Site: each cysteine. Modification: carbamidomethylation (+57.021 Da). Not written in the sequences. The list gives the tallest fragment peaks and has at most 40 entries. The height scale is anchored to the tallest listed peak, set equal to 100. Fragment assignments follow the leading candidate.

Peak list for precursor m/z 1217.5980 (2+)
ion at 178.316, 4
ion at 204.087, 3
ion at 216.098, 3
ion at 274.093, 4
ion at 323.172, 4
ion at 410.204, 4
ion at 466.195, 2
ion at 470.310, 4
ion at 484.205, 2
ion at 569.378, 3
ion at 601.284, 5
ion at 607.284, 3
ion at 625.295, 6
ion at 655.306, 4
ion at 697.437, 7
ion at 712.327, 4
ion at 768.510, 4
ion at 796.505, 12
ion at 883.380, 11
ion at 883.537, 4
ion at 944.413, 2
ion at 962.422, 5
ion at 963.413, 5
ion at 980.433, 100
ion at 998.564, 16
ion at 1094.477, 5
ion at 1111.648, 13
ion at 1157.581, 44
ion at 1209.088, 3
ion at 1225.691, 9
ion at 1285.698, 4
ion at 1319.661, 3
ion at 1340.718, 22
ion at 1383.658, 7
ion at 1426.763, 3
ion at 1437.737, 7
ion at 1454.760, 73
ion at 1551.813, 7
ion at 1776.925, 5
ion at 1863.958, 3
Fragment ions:
- 484.205: y4
- 883.380: y8
- 980.433: y9
- 1094.477: y10
- 470.310: b4
- 569.378: b5
- 697.437: b6
- 796.505: b7
- 883.537: b8
- 998.564: b9
- 1111.648: b10
- 1225.691: b11
- 1340.718: b12
- 1454.760: b13
- 1551.813: b14
- 1776.925: b16
- 1863.958: b17
- 466.195: y4-18
- 962.422: y9-18
- 963.413: y9-17
- 1437.737: b13-17
- 768.510: a7
- 1426.763: a13
- 1209.088: precursor-17^2
- 216.098: internal QS
- 323.172: internal PPQ
- 410.204: internal PPQS
- 625.295: internal PPQSSQ
Suggested sequence: TIVRVQVSDINDNPPQSSQSSY (0.99)
Modifications: none; Elemental formula: C102H164N30O39; Theoretical neutral mass: 2433.1772 Da; Explained intensity: 80%; Bond coverage: 14 of 21; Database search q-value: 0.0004; Protein: Protocadherin gamma-C3 (PCDHGC3, Q9UN70); Position in protein: 441-462; Species: Homo sapiens; Observed mass: 2433.181 Da; Order not shown by the fragments: T1-R4, P15-Q16, Q19-Y22

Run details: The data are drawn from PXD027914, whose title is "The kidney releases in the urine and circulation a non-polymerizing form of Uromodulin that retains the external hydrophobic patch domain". Sample source (organism): Homo sapiens. Recorded for this sample: method: Orbitrap Fusion Lumos, chymotrypsin digest, EThcD. The digesting enzyme was chymotrypsin. Fragmentation mode: HCD.